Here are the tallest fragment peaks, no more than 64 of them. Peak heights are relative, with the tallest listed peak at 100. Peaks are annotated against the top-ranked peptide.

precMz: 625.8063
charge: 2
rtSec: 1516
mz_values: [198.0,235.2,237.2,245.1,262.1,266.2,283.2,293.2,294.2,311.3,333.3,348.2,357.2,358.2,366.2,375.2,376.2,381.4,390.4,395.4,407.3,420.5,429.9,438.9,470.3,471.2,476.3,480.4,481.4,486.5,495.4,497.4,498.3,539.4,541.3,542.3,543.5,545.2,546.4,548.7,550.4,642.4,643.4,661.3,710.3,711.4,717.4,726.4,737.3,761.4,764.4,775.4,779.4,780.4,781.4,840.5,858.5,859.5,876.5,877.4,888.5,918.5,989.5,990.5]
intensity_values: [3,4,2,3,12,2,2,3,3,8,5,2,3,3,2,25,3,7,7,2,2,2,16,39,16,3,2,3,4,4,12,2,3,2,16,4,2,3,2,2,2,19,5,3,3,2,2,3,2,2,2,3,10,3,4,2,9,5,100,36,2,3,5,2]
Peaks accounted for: y3 +ASR 333.3, y4 +H 470.3, y5 +A 541.3, y6 +T 642.4, y7 +H 779.4, y8 +P 876.5, y8 2+ 438.9, b3 +M(+15.99)NL 375.2, b6 +PHT 710.3, b7 +A 781.4, b8 +H 918.5, y7-H2O 761.4, y8-H2O 858.5, y8-H2O 2+ 429.9, b3-H2O 357.2, b3-NH3 358.2, b7-NH3 764.4, b2 or y2 262.1, y9 2+ or b9 2+ 495.4, b3 isotope 376.2, y4 isotope 471.2, y5 isotope 542.3, y6 isotope 643.4, b6 isotope 711.4, y7 isotope 780.4, y8 isotope 877.4
Candidates: {"M(+15.99)NLPHTAHASR": "secure"}
Mods: oxidation on M1
Theoretical neutral mass: 1249.5986 Da
Mass error: -0.4 ppm
Share of listed intensity explained: 76%
Cleavages seen: 6 of 10
From protein: Putative PmbA-related protein (Q9AG91)
Position in protein: 37-47
Measured neutral mass: 1249.598 Da

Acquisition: Sample details: organism: Bdellovibrio bacteriovorus; material: cells; extract: sucrose gradient top fraction (soluble cytosolic proteins); method: LTQ Orbitrap Velos, CID, 120 min stepped gradient. The proteins had been digested by trypsin. Precursors were fragmented using CID. Fragment masses are of low resolution, good to about 0.5 m/z.